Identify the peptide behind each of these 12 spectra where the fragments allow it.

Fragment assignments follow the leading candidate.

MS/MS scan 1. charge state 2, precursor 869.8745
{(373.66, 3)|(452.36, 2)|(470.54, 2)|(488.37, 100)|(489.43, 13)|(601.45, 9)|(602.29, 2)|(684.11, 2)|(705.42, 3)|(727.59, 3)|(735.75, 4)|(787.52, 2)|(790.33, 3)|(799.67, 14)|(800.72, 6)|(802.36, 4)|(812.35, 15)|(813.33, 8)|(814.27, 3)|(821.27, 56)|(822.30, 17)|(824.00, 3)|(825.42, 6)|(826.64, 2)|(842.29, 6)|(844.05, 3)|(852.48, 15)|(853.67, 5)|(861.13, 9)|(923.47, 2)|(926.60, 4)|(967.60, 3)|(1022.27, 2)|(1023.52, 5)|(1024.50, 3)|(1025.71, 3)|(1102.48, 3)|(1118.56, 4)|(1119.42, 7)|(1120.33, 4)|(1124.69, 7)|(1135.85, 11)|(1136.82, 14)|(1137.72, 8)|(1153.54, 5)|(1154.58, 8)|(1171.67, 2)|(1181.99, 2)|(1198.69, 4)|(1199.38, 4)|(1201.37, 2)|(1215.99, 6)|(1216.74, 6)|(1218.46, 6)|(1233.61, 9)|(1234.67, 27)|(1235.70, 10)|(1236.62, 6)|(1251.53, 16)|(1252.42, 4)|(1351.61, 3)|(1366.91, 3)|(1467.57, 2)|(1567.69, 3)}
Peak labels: y4 at 488.37, y5 +L at 601.45, y7 +PT at 799.67, y9 +GS[Phospho] at 1023.52, y10 +T at 1124.69, y12²⁺ +NQ at 684.11, y13²⁺ +S at 727.59, y14 +N at 1567.69, b12 at 1251.53, y11-H3PO4 at 1154.58, b9-H3PO4 at 842.29, b9-NH3 at 923.47, b12-H3PO4 at 1153.54, b12-H2O at 1233.61, b12-NH3 or y11-H2O at 1234.67, precursor-H3PO4²⁺ at 821.27, precursor-H2O²⁺ at 861.13, y4 M+1 at 489.43, y5 M+1 at 602.29, y7 M+1 at 800.72, y9 M+1 at 1024.50, b12 M+1 at 1252.42
Call: NGNSNQTGS[Phospho]PTLPSER, probability 0.95
Mods: phosphorylation on S9 | Elemental formula: C65H108N23O31P | Monoisotopic mass: 1737.7319 Da | Taxon: Arabidopsis thaliana | Neutral mass: 1737.734 Da

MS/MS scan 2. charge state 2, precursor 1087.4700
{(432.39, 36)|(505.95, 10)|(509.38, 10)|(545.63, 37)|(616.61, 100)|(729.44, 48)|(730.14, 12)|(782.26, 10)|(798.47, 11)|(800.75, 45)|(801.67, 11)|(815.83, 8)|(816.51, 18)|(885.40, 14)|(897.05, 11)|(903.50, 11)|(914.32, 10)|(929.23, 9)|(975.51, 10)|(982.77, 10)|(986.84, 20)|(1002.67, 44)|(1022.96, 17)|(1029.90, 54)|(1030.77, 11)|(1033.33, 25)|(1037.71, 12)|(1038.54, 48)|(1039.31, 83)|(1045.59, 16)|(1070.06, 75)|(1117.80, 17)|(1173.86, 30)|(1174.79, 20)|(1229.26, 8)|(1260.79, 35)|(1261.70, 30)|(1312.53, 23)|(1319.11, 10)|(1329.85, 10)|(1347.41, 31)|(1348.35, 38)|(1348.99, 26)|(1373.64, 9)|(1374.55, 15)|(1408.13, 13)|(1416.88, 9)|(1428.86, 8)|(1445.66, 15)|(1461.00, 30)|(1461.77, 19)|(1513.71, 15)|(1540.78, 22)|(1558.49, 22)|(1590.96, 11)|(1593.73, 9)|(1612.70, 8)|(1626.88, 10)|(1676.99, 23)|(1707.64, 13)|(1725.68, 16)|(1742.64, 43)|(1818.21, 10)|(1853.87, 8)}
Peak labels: y3 +EQR at 432.39, y4 +I at 545.63, y5 +A at 616.61, y7 +AL at 800.75, y9 +SD at 1002.67, y11 +GN at 1173.86, y12 +S at 1260.79, y14 +LS at 1461.00, y16 +SE at 1676.99, y18²⁺ +S[Phospho]Q at 986.84, b8 at 914.32, b13 at 1374.55, b14 +A at 1445.66, b17 +LAI at 1742.64, y13-H2O at 1329.85, b8-H3PO4 at 816.51, b9-H3PO4 at 903.50, b15-H2O at 1540.78, b16-NH3 at 1612.70, b18-H2O at 1853.87, b7-H3PO4 or y6 at 729.44, precursor-H3PO4²⁺ at 1038.54, y7 M+1 at 801.67, y11 M+1 at 1174.79, y12 M+1 at 1261.70
Call: SDS[Phospho]QSELSSGNSDALAIEQR, probability 0.35; alternatively SDSQSELS[Phospho]SGNSDALAIEQR, probability 0.25; alternatively S[Phospho]DSQSELSSGNSDALAIEQR, probability 0.25; alternatively SDSQS[Phospho]ELSSGNSDALAIEQR, probability 0.15
The peaks do not settle the modification site.
Taxon: Arabidopsis thaliana | Neutral mass: 2172.925 Da

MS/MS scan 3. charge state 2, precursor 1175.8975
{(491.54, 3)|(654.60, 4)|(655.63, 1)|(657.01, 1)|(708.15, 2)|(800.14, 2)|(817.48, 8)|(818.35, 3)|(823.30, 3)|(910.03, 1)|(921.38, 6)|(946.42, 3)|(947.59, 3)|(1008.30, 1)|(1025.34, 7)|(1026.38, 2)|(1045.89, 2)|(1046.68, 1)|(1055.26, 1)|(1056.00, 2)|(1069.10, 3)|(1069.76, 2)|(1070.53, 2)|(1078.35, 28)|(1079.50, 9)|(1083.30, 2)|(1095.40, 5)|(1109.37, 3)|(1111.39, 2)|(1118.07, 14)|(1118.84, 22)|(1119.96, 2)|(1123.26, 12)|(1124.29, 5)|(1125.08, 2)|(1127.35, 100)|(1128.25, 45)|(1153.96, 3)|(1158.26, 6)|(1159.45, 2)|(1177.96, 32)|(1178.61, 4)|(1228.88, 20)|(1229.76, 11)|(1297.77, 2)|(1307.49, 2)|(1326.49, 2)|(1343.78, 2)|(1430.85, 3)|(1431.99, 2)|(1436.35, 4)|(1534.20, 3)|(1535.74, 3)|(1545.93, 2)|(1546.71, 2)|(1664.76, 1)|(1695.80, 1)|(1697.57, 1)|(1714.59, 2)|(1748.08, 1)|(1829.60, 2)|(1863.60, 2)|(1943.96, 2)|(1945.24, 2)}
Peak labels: y5 at 491.54, y6 +Y at 654.60, y7 +Y at 817.48, y8 +E at 946.42, y11 +GPQ at 1228.88, y12 +D at 1343.78, y13 +S at 1430.85, y14 +D at 1545.93, b8 at 921.38, b10 +SD at 1123.26, b8-H3PO4 at 823.30, b10-H3PO4 at 1025.34, b13-H3PO4 at 1307.49, precursor-H3PO4²⁺ at 1127.35, y6 M+1 at 655.63, y7 M+1 at 818.35, b10-H3PO4 M+1 at 1026.38, b10 M+1 at 1124.29, y11 M+1 at 1229.76, y13 M+1 at 1431.99
Call: SGPDS[Phospho]DS[Phospho]DSDGPQEYYTGGEK, probability 0.70; alternatively S[Phospho]GPDS[Phospho]DSDSDGPQEYYTGGEK, probability 0.15; alternatively S[Phospho]GPDSDS[Phospho]DSDGPQEYYTGGEK, probability 0.10
The peaks do not settle the modification site.
Taxon: Arabidopsis thaliana | Neutral mass: 2349.780 Da

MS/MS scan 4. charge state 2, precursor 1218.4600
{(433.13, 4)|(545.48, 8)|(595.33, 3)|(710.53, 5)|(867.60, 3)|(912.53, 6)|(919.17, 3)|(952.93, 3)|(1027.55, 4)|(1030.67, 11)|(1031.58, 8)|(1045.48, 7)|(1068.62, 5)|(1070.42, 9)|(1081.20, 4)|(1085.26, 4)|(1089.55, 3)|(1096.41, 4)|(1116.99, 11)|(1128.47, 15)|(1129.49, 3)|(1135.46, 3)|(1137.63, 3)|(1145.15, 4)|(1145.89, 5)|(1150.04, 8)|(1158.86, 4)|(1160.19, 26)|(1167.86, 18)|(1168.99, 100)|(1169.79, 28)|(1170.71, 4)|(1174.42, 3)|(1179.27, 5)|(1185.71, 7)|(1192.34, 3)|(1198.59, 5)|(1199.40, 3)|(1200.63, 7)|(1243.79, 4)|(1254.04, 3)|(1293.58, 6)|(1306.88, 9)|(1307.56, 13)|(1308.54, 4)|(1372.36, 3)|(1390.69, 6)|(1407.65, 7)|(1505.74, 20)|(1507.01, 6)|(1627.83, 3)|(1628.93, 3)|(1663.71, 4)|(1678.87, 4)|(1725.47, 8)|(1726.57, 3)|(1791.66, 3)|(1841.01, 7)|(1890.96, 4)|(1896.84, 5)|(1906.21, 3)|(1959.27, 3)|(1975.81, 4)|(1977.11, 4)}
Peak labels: none
Call: unidentified
Neutral mass: 2434.905 Da

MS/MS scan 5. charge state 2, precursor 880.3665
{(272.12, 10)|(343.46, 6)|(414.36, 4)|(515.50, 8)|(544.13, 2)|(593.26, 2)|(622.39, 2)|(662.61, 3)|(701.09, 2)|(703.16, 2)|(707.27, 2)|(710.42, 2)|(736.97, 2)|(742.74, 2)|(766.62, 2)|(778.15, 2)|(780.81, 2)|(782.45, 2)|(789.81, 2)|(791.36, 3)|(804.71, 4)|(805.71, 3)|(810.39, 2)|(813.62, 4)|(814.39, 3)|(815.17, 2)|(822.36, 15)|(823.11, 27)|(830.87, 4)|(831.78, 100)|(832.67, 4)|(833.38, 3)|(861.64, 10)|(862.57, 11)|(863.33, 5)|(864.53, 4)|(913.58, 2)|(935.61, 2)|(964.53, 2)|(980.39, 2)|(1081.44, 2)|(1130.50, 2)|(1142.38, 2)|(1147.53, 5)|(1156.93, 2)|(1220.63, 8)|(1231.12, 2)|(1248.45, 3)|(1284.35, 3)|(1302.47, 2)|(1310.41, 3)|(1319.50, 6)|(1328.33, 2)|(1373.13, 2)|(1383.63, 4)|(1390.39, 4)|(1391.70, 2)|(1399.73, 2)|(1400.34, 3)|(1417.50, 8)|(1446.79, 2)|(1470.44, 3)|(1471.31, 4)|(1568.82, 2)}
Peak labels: y2 +PR at 272.12, y3 +A at 343.46, y4 +A at 414.36, y5 +T at 515.50, y6 +F at 662.61, y9 +ASD at 935.61, y12 +NGN at 1220.63, b14 at 1417.50, b12-H3PO4 at 1147.53, b13-H3PO4 at 1248.45, b14-H3PO4 at 1319.50, b14-H2O at 1399.73, precursor-H3PO4²⁺ at 831.78
Call: ASVS[Phospho]DNGNASDFTAAPR, probability 0.50; alternatively AS[Phospho]VSDNGNASDFTAAPR, probability 0.45
The peaks do not settle the modification site.
Taxon: Arabidopsis thaliana | Neutral mass: 1758.718 Da

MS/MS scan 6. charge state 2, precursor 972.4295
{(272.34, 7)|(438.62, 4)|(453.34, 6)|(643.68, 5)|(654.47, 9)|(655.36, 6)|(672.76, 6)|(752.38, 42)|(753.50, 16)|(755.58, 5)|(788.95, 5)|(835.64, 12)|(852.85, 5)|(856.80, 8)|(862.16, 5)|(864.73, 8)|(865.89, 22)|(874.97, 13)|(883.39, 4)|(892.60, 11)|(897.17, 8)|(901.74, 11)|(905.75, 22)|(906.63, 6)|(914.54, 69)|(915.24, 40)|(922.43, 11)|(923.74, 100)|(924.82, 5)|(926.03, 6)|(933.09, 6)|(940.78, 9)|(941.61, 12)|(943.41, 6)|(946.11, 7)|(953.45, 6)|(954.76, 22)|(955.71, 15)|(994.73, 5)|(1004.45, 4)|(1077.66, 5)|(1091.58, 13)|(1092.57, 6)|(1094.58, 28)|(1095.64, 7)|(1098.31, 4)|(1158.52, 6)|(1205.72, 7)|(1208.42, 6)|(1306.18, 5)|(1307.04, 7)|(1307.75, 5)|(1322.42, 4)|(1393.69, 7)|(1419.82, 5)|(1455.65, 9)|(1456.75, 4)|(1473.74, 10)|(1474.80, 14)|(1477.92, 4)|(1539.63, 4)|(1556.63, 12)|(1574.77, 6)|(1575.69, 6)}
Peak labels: y2 +PR at 272.34, y3 +T[Phospho] at 453.34, y6 +PTT at 752.38, y8 +AT[Phospho] at 1004.45, y9 +S at 1091.58, y10 +N at 1205.72, y12 +IT at 1419.82, b9 at 940.78, y6-H3PO4 at 654.47, b10-NH3 at 994.73, b11-H3PO4 at 1094.58, b14-H3PO4 at 1393.69, b14-H2O at 1473.74, b14-NH3 at 1474.80, b15-H3PO4 at 1574.77, b8-H2O or y7-H3PO4 at 835.64, precursor-H3PO4²⁺ at 923.74, y6 M+1 at 753.50, y9 M+1 at 1092.57, b11-H3PO4 M+1 at 1095.64, b15-H3PO4 M+1 at 1575.69
Call: VPEAQITNSAT[Phospho]PTTT[Phospho]PR, probability 0.75; alternatively VPEAQIT[Phospho]NSATPTTT[Phospho]PR, probability 0.10
The peaks do not settle the modification site.
Neutral mass: 1942.844 Da

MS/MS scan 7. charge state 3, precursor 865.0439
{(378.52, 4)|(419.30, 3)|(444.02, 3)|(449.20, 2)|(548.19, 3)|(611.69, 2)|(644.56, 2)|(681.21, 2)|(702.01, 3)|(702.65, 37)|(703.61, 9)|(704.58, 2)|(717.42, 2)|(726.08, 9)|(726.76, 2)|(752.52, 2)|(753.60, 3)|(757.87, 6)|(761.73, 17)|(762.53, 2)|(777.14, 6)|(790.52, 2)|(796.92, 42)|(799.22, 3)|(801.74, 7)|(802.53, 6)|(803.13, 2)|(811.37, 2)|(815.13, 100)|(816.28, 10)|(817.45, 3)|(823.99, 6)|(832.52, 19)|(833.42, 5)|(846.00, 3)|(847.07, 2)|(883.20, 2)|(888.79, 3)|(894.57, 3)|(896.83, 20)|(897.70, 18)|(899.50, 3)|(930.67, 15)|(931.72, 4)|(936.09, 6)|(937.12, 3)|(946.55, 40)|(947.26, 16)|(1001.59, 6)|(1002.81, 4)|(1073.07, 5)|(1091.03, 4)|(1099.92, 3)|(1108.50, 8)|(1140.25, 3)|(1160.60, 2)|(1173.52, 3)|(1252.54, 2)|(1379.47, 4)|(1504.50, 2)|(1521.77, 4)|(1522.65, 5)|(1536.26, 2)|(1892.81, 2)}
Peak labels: none
Call: no reliable match
Neutral mass: 2592.110 Da

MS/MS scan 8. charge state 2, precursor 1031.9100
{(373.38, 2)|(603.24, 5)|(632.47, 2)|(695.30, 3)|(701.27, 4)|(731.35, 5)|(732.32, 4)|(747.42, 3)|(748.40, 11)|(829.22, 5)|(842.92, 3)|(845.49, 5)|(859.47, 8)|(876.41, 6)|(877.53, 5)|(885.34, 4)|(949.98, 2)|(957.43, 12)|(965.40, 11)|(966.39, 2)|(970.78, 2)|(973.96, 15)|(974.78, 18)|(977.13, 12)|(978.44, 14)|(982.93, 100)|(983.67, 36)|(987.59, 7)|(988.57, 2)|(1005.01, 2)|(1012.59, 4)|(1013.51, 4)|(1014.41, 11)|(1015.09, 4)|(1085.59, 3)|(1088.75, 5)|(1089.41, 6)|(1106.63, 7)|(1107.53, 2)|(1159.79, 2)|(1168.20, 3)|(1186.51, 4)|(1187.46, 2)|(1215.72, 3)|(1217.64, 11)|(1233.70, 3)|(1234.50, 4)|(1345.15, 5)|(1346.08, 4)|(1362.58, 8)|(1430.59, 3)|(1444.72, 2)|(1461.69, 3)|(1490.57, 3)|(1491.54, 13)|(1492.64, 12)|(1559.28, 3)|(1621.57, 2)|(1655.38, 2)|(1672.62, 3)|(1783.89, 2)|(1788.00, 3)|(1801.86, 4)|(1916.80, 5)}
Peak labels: y6 at 748.40, y8 +TE at 978.44, y9 +Q at 1106.63, y10 +Q at 1234.50, y11 +Q at 1362.58, y12 +E at 1491.54, b5 at 701.27, b6 +Q at 829.22, b7 +Q at 957.43, b8 +Q at 1085.59, b9 +T at 1186.51, b11 +ED at 1430.59, b13 +EL at 1672.62, b14 +Q[Deamidated] at 1801.86, b15 +D at 1916.80, y9-NH3 at 1089.41, y14-H3PO4²⁺ at 845.49, b5-H3PO4 at 603.24, b8-H3PO4 at 987.59, b12-H3PO4 at 1461.69, b14-H2O at 1783.89, b10-H3PO4 or y10-NH3 at 1217.64, precursor-H3PO4²⁺ at 982.93, b8-H3PO4 M+1 at 988.57, y9 M+1 at 1107.53, b9 M+1 at 1187.46, y12 M+1 at 1492.64
Call: FQS[Phospho]EEQQQTEDELQ[Deamidated]DK, probability 0.99
Mods: phosphorylation on S3 and deamidation on Q14 | Elemental formula: C81H124N21O40P | Monoisotopic mass: 2061.8052 Da | Neutral mass: 2061.805 Da

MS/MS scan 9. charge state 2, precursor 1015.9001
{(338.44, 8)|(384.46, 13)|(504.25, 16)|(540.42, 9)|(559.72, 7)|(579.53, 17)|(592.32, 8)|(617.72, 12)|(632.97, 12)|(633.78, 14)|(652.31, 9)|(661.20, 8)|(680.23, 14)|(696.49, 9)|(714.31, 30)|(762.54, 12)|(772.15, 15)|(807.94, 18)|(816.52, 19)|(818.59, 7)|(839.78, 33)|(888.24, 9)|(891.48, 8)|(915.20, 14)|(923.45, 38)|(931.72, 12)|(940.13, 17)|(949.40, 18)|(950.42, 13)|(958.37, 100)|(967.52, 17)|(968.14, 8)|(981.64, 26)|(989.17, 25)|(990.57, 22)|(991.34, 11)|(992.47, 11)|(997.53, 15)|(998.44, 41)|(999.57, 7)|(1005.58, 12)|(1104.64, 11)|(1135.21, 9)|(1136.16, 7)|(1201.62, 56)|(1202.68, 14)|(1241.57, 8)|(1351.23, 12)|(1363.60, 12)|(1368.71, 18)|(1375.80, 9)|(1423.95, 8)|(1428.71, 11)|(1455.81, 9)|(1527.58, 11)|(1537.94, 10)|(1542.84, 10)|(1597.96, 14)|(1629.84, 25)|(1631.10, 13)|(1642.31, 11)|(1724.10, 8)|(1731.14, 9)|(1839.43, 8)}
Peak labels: y4 at 504.25, y6 +EE at 762.54, y7 +E at 891.48, y8 +N at 1005.58, y9 +V at 1104.64, y10 +P at 1201.62, y11 +S[Phospho] at 1368.71, y12 +S at 1455.81, y13 +S at 1542.84, y13²⁺ at 772.15, y14 +S at 1629.84, y16²⁺ +SE at 923.45, b14 at 1527.58, y10-H2O²⁺ at 592.32, y17-H3PO4²⁺ at 931.72, b4-H2O at 384.46, a10 at 998.44, a12 at 1241.57, y10 M+1 at 1202.68
Call: ANSESSSS[Phospho]PVNEEENSQR, probability 0.80; alternatively ANSESS[Phospho]SSPVNEEENSQR, probability 0.05; alternatively ANSESSS[Phospho]SPVNEEENSQR, probability 0.05
The peaks do not settle the modification site.
Taxon: Arabidopsis thaliana | Neutral mass: 2029.786 Da

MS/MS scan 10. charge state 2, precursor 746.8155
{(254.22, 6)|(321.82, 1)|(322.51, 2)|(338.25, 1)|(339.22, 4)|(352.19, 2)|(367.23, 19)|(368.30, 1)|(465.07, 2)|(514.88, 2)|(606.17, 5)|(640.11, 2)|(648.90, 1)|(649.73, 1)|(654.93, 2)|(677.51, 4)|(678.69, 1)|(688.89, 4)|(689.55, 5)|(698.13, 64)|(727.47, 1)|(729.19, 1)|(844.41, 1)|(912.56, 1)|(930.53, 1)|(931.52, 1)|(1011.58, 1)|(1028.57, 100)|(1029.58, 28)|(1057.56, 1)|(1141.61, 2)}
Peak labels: y5 at 677.51, y8 +PSS[Phospho] at 1028.57, y10²⁺ +S[Phospho]L at 654.93, y8-H3PO4 at 930.53, y10-H3PO4²⁺ at 606.17, b3-H3PO4 at 254.22, b4-H3PO4 at 367.23, b10-H3PO4 at 1057.56, precursor-H3PO4²⁺ at 698.13, b4-H3PO4 M+1 at 368.30, y5 M+1 at 678.69, y8 M+1 at 1029.58
Call: AIS[Phospho]LPSS[Phospho]PQNYR, probability 0.85; alternatively AIS[Phospho]LPS[Phospho]SPQNYR, probability 0.10
The peaks do not settle the modification site.
Mods: phosphorylation on S3 and phosphorylation on S7 | Elemental formula: C58H95N17O25P2 | Monoisotopic mass: 1491.6160 Da | Neutral mass: 1491.616 Da

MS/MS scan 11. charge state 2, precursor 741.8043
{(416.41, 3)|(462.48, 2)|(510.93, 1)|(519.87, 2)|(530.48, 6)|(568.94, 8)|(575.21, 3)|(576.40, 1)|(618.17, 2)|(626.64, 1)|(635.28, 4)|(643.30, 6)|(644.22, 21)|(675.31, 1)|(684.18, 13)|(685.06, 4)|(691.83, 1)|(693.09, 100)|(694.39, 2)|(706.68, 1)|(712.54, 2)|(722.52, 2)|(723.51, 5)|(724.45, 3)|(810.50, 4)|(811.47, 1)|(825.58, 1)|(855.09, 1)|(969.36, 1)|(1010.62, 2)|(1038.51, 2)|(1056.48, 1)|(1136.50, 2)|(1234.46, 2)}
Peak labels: y4 at 416.41, y5 +N at 530.48, y6 +L at 643.30, y7 +S[Phospho] at 810.50, y11²⁺ at 618.17, y7-H3PO4 at 712.54, y8-H3PO4 at 825.58, y11-H3PO4²⁺ at 568.94, b6-H3PO4 at 575.21, b10-H3PO4 at 1056.48, precursor-H3PO4²⁺ at 693.09, b6-H3PO4 M+1 at 576.40, y7 M+1 at 811.47
Call: TFGS[Phospho]SLS[Phospho]LNSGPR, probability 0.80; alternatively TFGSS[Phospho]LS[Phospho]LNSGPR, probability 0.15
The peaks do not settle the modification site.
Neutral mass: 1481.594 Da

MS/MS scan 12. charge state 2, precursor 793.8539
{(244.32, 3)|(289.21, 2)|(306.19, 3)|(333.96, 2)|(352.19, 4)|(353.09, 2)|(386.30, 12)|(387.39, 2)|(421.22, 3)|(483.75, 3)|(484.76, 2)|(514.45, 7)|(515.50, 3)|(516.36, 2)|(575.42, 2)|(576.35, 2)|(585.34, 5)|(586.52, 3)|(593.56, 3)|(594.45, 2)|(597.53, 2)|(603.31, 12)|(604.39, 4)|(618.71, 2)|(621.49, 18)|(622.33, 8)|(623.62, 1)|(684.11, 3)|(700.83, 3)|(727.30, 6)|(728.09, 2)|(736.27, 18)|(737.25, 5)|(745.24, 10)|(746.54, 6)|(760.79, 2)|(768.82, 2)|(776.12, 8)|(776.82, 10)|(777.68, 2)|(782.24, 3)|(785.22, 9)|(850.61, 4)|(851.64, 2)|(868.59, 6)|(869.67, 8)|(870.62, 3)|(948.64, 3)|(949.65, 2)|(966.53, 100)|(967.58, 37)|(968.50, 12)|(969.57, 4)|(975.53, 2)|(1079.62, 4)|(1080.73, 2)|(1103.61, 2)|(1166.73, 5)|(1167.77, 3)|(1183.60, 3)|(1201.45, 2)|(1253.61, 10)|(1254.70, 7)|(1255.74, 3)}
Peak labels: y3 +PNR at 386.30, y4 +Q at 514.45, y7 +SS[Phospho]T at 869.67, y8 +P at 966.53, y9 +L at 1079.62, y10 +S at 1166.73, y11 +S at 1253.61, b3 +WFS at 421.22, b5 +SL at 621.49, y8-H3PO4 at 868.59, y8-H2O at 948.64, b5-H2O at 603.31, b9-H3PO4 at 975.53, b10-H3PO4 at 1103.61, b10-H2O at 1183.60, a2 at 306.19, a5 at 593.56, precursor-H3PO4²⁺ at 745.24, precursor-H2O²⁺ at 785.22, y3 M+1 at 387.39, y4 M+1 at 515.50, b5-H2O M+1 at 604.39, b5 M+1 at 622.33, y7 M+1 at 870.62, y8 M+1 at 967.58, y9 M+1 at 1080.73, y10 M+1 at 1167.77, y11 M+1 at 1254.70
Call: WFSSLPSS[Phospho]TQPNR, probability 0.65; alternatively WFSSLPSST[Phospho]QPNR, probability 0.25; alternatively WFSSLPS[Phospho]STQPNR, probability 0.10
The peaks do not settle the modification site.
Taxon: Arabidopsis thaliana | Neutral mass: 1585.693 Da

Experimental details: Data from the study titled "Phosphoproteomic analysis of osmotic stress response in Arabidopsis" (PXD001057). The sample was sourced from Arabidopsis thaliana. Recorded on LTQ Orbitrap. Low-resolution MS/MS; allow 0.5 m/z on fragment masses.